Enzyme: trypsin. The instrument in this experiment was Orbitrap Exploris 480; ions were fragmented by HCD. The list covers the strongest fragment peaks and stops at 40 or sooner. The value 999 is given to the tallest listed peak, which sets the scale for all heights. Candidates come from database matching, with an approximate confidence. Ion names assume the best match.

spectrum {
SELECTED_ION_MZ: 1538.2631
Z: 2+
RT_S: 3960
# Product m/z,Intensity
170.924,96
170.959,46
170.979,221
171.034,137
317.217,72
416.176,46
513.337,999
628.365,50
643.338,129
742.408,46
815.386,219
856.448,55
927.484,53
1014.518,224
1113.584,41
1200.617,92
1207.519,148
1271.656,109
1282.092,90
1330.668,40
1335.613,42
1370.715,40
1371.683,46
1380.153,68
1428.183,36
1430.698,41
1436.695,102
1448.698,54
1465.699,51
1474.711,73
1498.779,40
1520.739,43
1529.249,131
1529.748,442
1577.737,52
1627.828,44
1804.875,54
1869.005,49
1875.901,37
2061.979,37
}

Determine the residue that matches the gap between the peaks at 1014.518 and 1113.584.
Observed 99.066, residue mass 99.068, matched to valine (V).

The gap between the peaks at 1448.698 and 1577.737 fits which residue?
For a gap of 129.039, the match is glutamate (E), with residue mass 129.043.

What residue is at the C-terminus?
Residue: lysine (K).

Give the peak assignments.
317.217 y3 +IGK, 513.337 y5 +PV, 628.365 y6 +D, 742.408 y7 +N, 856.448 y8 +N, 927.484 y9 +A, 1014.518 y10 +S, 1113.584 y11 +V, 1200.617 y12 +S, 1271.656 y13 +A, 1370.715 y14 +V, 1498.779 y15 +Q, 1627.828 y16 +E, 1869.005 y18 +KI, 1330.668 y25++, 416.176 b4, 643.338 b6 +KV, 815.386 b8 +GD, 1207.519 b11 +NYD, 1335.613 b12 +K, 1448.698 b13 +I, 1577.737 b14 +E, 1804.875 b16 +QV, 1875.901 b17 +A, 1282.092 b24++, 1380.153 b26++ +PV, 1436.695 b27++ +I, 1428.183 b27-NH3++, 1529.249 precursor-H2O++, 1529.748 precursor-NH3++

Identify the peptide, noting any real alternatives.
* SQAEKVGDNYDKIEQVASVSANNDPVIGK, almost certain, 99%

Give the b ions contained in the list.
b4, b6, b8, b11, b12, b13, b14, b16, b17, b24, b26 and b27.

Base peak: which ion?
For m/z 513.337, the assignment is y5: the last 5 residues (PVIGK), charge 1+.